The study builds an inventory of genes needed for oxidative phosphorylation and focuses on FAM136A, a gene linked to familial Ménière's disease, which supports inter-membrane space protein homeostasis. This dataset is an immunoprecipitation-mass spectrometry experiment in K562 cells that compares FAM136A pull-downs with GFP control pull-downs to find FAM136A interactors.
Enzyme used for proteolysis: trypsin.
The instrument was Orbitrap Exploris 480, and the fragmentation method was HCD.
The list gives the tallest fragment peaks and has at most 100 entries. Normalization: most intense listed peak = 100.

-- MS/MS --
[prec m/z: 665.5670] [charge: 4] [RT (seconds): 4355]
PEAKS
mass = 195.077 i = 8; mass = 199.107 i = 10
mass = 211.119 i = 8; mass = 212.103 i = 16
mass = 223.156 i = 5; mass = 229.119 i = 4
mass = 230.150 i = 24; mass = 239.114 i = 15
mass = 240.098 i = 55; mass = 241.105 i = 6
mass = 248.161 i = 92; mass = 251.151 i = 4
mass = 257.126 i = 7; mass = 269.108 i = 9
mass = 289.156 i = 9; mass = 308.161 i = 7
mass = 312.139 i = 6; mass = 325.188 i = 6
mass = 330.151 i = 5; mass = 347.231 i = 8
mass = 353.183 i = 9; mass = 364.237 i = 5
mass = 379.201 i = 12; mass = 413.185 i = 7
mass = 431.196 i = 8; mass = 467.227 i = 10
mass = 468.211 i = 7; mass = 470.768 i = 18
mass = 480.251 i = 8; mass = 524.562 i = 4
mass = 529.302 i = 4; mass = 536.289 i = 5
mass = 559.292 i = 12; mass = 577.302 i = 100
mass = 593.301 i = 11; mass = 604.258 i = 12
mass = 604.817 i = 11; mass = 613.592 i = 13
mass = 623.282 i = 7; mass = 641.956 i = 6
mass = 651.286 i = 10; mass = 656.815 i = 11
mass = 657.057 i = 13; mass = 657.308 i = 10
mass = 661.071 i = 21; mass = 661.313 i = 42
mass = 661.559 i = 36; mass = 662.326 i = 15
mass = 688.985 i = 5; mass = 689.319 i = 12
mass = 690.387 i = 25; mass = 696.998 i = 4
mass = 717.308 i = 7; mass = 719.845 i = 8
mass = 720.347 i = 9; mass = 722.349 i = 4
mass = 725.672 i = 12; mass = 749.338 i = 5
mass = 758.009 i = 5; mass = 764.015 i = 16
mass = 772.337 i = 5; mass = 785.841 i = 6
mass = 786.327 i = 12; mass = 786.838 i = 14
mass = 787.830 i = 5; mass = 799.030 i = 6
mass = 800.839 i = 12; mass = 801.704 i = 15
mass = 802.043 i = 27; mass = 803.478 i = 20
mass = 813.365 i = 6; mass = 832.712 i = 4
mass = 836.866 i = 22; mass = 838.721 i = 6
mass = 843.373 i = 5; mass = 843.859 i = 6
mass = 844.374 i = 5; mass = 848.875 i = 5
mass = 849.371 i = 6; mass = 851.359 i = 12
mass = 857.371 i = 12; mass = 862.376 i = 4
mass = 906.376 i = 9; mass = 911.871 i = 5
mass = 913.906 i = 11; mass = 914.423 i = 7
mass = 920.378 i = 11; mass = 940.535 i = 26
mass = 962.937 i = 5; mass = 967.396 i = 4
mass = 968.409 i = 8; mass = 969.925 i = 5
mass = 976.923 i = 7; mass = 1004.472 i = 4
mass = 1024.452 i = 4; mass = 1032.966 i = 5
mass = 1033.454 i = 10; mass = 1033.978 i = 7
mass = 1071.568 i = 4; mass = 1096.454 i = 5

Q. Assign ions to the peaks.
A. 199.107: internal PT, 223.156: internal HL-CO, 229.119: internal LD, 230.150: y2-H2O+, 239.114: b2-H2O+, 240.098: b2-NH3+, 248.161: y2+, 251.151: internal HL, 257.126: b2+, 289.156: y5++, 312.139: internal PTM-H2O, 330.151: internal PTM, 353.183: b3-NH3+, 364.237: internal HLI, 379.201: y3+, 431.196: internal PTMT, 467.227: b4-H2O+, 468.211: b4-NH3+, 470.768: y8++, 480.251: y4+, 559.292: y5-H2O+, 577.302: y5+, 661.071: prec-H2O++++, 661.313: prec-NH3++++, 661.559: prec-NH3++++ 13C, 662.326: y17+++, 690.387: y6+, 725.672: y19+++, 764.015: y20+++, 786.838: b14++, 801.704: y21+++, 802.043: y21+++ 13C, 803.478: y7+, 851.359: b15-H2O++, 857.371: b8-H2O+, 920.378: b16-NH3++, 940.535: y8+, 976.923: b17-NH3++, 1032.966: b18-H2O++, 1033.454: b18-NH3++

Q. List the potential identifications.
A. QQLDSCVTKCVDDHM[Oxidation]HLIPTMTK - highly likely, 90% / QQLDSCVTKCVDDH[Oxidation]MHLIPTMTK - less likely, 5%
These differ only in where the modification sits.

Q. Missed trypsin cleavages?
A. It contains 1, located after K9.

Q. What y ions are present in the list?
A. y2, y3, y4, y5, y6, y7, y8, y17, y19, y20 and y21.